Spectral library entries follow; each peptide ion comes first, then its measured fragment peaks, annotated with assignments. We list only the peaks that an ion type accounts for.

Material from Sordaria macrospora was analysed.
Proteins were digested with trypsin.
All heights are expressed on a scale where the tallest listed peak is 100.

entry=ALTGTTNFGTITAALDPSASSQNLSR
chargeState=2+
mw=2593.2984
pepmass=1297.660
#m/z (Th),Rel. Int.,annotation
262.151,2,y2
426.235,1,b5-H2O
444.246,1,b5
489.277,2,y4
527.280,2,b6-H2O
617.333,1,y5
641.322,3,b7-H2O
659.336,1,b7
704.367,5,y6
788.393,3,b8-H2O
789.380,3,b8-NH3
791.401,7,y7
806.406,5,b8
845.412,1,b9-H2O
846.405,2,b9-NH3
862.431,3,y8
946.462,3,b10-H2O
947.456,4,b10-NH3
949.470,2,y9
964.469,2,b10
1028.502,3,y10-H2O
1046.521,100,y10
1059.546,2,b11-H2O
1060.537,2,b11-NH3
1143.552,2,y11-H2O
1161.550,26,y11
1231.625,2,b13-H2O
1274.636,14,y12
1345.665,22,y13
1416.702,16,y14
1517.755,16,y15
1630.846,4,y16
1731.889,2,y17
1732.903,5,y17 iso1
1771.879,2,y18-NH3
1788.914,7,y18
1789.907,15,y18 iso1
1935.968,7,y19
2050.023,3,y20
Confidence: 0.99